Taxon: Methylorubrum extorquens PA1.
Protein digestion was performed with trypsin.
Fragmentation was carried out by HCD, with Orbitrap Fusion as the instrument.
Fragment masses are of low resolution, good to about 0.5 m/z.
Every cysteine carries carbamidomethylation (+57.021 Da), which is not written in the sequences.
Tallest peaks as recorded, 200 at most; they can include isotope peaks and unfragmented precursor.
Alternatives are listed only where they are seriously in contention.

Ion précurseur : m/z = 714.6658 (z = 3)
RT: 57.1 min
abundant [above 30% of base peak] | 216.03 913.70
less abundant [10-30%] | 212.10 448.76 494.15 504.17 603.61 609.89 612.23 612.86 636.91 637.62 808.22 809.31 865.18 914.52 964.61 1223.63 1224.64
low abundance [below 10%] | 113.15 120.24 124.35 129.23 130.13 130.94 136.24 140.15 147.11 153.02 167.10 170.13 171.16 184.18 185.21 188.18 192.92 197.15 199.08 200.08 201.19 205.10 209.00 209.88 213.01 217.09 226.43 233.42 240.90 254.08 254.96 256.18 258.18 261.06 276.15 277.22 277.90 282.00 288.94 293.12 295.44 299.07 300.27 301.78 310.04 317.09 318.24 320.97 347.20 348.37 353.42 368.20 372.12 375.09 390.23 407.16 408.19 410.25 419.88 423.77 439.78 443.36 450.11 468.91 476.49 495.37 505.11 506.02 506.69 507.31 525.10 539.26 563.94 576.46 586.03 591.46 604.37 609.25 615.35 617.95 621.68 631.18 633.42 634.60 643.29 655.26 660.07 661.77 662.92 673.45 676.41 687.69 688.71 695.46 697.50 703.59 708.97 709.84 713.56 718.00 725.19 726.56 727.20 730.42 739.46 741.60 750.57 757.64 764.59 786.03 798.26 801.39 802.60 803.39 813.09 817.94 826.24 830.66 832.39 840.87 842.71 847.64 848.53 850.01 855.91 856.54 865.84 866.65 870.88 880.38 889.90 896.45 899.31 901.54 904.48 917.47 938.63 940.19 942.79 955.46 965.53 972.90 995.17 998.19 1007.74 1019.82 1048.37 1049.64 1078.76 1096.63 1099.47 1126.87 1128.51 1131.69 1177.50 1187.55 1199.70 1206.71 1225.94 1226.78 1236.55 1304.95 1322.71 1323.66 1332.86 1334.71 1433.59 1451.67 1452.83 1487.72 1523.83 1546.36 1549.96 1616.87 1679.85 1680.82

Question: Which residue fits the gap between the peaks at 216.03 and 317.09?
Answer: The residue matching the gap of 101.06 is threonine (T), residue mass 101.05.

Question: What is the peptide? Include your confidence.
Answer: TNTPNYEVPTEMRDFAEK
Confidence: firm

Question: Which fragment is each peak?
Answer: y1 147.11; b2 216.03; b3-H2O 299.07; b3 317.09; y7(2+) 448.76; y4 494.15; y9(2+) 563.94; y5 609.25; y10(2+) 612.23; y11(2+) 661.77; y12(2+) 726.56; y13(2+) 808.22; y14(2+) 865.18; y7 896.45; y15(2+) 913.70; y10 1223.63; y11 1322.71

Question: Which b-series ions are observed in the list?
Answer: b2 and b3.

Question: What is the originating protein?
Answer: Granule-associated 20 kDa protein (gap20, Q8GPL9), residues 2 to 19; the same sequence is also encoded elsewhere (other genes: 1).

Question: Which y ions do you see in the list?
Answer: y1, y4, y5, y7, y9, y10, y11, y12, y13, y14 and y15.